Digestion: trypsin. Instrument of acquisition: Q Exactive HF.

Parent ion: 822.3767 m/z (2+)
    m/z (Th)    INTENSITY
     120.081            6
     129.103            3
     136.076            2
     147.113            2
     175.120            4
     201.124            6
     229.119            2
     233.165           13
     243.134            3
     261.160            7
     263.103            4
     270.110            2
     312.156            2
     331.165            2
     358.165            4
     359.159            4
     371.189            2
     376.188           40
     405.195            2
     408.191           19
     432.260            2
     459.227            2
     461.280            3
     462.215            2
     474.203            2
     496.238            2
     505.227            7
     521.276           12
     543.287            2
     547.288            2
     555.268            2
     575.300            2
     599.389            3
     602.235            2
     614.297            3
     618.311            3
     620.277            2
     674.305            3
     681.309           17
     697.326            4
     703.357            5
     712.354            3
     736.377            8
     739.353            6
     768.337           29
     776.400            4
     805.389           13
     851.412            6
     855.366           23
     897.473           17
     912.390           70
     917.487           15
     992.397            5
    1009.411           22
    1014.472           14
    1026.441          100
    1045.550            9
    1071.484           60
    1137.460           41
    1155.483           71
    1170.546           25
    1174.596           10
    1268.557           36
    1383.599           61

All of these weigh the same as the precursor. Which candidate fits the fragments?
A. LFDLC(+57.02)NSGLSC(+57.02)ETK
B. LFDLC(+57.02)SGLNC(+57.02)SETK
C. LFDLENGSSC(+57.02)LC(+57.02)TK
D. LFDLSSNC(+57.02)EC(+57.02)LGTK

LFDLENGSSC(+57.02)LC(+57.02)TK, option C.

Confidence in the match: 99%
Fragment matches:
immonium F 120.081
y1-H2O 129.103
y1 147.113
int DL-CO 201.124
int DL 229.119
a2 233.165
int LE 243.134
b2 261.160
int FD 263.103
b3 376.188
y3 408.191
int FDLE 505.227
y4 521.276
b5 618.311
y5 681.309
y6 768.337
y7 855.366
y8 912.390
y9-NH3 1009.411
y9 1026.441
y10-H2O 1137.460
y10 1155.483
y11 1268.557
y12 1383.599